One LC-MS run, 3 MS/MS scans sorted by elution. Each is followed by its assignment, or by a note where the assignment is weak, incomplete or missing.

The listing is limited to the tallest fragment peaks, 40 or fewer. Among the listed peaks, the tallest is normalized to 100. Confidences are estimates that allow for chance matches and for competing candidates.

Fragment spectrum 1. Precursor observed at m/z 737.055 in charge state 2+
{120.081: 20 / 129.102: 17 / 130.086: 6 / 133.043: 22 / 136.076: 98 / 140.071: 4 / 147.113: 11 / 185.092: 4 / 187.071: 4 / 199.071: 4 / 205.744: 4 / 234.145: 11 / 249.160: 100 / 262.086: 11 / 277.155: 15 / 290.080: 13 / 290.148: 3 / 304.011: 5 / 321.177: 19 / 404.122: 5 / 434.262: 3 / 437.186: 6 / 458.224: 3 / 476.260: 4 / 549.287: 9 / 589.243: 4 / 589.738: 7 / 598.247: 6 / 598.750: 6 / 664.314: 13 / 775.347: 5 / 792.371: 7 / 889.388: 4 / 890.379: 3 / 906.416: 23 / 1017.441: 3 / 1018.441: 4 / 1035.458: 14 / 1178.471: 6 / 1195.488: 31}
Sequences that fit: unassigned

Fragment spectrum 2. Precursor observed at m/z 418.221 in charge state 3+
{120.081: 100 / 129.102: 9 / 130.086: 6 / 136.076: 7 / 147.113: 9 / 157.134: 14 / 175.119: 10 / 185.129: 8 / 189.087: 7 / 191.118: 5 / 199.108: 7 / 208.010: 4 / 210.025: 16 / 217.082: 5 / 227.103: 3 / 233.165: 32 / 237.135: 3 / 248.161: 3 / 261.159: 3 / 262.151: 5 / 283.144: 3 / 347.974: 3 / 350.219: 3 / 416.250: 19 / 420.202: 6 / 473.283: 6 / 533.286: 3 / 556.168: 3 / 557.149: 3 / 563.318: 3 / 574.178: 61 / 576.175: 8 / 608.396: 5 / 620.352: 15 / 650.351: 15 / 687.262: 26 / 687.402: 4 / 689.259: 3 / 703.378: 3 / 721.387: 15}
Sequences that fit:
  VGHLSEPLMNR, 40%
  none of these, 60%
Interpreted peaks:
y1 +R 175.119
y3 +MN 420.202
y4 +L 533.286
a2 129.102

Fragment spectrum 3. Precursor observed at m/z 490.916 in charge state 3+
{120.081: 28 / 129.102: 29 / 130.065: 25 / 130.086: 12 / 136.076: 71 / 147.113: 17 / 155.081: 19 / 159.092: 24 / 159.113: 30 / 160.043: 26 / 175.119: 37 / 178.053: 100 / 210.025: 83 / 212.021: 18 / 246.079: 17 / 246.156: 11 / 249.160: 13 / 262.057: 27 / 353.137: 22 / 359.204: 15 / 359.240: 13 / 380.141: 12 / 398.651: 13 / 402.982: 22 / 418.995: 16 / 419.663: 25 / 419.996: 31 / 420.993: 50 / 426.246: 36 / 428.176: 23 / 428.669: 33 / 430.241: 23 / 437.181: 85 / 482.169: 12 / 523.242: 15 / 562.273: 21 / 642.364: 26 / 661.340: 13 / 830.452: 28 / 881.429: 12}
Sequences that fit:
  QAGFHIHSLWM[Oxidation]K, 60%
  none of these, 40%
Interpreted peaks:
y1 +K 147.113
y1-18 129.102
y1-17 130.086
b5-18 523.242
imm(F) 120.081
imm(W) 159.092

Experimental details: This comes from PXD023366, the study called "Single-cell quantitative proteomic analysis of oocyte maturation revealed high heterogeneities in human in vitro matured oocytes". The biological material was derived from Homo sapiens. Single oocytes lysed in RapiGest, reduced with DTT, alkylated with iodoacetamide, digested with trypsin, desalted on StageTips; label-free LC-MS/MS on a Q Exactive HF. Experimental condition: material: oocyte (single cell); time: germinal vesicle stage; treatment: none (immature). Enzyme used for proteolysis: trypsin. Instrument: Q Exactive HF, HCD.